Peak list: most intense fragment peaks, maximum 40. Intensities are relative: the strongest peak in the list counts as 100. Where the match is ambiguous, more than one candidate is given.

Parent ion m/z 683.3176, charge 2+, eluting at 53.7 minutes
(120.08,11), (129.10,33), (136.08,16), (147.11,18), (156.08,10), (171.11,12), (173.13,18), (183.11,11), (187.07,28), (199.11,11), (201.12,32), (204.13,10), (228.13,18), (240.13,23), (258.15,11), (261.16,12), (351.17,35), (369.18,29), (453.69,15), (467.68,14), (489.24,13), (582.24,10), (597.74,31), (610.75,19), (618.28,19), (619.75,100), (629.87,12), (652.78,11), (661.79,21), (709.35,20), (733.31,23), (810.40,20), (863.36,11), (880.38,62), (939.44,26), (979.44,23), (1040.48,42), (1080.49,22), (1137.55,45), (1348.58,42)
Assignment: EGVTVFDENNNK
Assignment confidence: 0.99
Cleavages seen: 9 of 11
Observed mass: 1364.621 Da
Residues whose order the peaks leave open: E1-G2
Fragment ions: y1 at 147.11, y2 at 261.16, y4 at 489.24, y5 at 618.28, y6 at 733.31, y7 at 880.38, y8 at 979.44, y9 at 1080.49, b2 at 187.07, y1-H2O at 129.10, b4-H2O at 369.18, a3 at 258.15, imm. F at 120.08
Probably mixed in: VEPTETSFADAAK (2+, m/z 683.33): y7 at 709.35, y8 at 810.40, y9 at 939.44, y10 at 1040.48

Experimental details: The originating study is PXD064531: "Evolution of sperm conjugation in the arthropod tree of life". Conditions of this sample: organism: Cuerna striata; material: spermatostyles (pooled from several males); extract: SDS-PAGE gel slice, in-gel tryptic digest; fraction: gel slice 3. Digestion was done with trypsin. Analysis was carried out on Orbitrap Fusion Lumos.